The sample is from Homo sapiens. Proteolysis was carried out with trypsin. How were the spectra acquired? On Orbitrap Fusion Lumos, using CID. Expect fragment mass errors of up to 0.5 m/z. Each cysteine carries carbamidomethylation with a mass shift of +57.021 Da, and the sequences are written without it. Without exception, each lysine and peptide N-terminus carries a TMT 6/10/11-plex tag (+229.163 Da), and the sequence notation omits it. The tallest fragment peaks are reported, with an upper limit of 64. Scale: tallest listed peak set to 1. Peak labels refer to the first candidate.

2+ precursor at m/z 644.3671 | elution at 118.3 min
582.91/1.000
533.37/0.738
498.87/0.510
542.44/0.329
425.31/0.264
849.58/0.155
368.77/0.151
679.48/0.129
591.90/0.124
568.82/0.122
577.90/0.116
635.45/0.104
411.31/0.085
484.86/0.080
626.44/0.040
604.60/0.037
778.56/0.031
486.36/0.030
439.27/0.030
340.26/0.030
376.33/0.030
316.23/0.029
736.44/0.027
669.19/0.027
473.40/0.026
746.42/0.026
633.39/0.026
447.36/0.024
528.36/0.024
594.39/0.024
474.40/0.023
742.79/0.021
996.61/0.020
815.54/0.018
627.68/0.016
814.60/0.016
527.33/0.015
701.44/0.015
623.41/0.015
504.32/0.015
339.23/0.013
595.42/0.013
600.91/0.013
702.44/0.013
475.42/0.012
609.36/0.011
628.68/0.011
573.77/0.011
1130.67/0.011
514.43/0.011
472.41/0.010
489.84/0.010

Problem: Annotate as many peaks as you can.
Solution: 368.77 -> b5++, 425.31 -> b2-H2O, 439.27 -> y4, 498.87 -> b7++, 533.37 -> b8-H2O++, 542.44 -> b3, 582.91 -> b9-H2O++, 591.90 -> b9++, 635.45 -> precursor-H2O++, 679.48 -> b4, 736.44 -> b5, 746.42 -> y7, 849.58 -> b6, 996.61 -> b7

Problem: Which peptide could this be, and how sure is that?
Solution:
- VNVHGIFSVS, confident, 98%